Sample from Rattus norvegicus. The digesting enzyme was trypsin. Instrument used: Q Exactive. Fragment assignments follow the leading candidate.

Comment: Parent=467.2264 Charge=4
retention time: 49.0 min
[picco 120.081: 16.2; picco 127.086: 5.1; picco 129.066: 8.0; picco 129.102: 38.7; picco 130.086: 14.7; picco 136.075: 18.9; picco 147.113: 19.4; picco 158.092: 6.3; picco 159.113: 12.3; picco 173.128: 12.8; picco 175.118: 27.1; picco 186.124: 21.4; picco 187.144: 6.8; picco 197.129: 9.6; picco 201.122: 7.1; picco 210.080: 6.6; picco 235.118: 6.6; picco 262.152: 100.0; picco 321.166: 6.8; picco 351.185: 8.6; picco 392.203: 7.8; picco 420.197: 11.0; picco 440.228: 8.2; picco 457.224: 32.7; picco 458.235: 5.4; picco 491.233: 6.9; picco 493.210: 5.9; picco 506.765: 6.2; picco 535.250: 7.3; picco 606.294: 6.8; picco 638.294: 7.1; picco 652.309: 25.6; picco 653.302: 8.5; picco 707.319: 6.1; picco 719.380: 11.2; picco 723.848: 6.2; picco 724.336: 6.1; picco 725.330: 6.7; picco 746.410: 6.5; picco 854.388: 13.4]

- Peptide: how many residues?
  It has 18 residues.

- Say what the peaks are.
  y2: 262.15
y8^2: 457.22
y1: 175.12
b13-H2O^2: 652.31
immonium F: 120.08
b9: 854.39
b5: 420.20
int. VP: 197.13
y6^2: 351.19
b2: 129.07
a5: 392.20
b7: 638.29
b6: 491.23
y11-NH3^2: 606.29
b8: 725.33
int. PH: 235.12
a3: 158.09
y9^2: 506.77
y13^2: 723.85
b8-H2O: 707.32

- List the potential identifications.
  1. AGGPHAFSEVPDRAPDSR (confidence 0.99)

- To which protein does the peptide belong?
  Transmembrane protein 119 (Tmem119, A6J222), residues 139 to 156.

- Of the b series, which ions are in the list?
  b2, b5, b6, b7, b8 and b9.

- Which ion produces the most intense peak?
  m/z 262.152 represents y2, namely the last 2 residues (SR), charge 1+.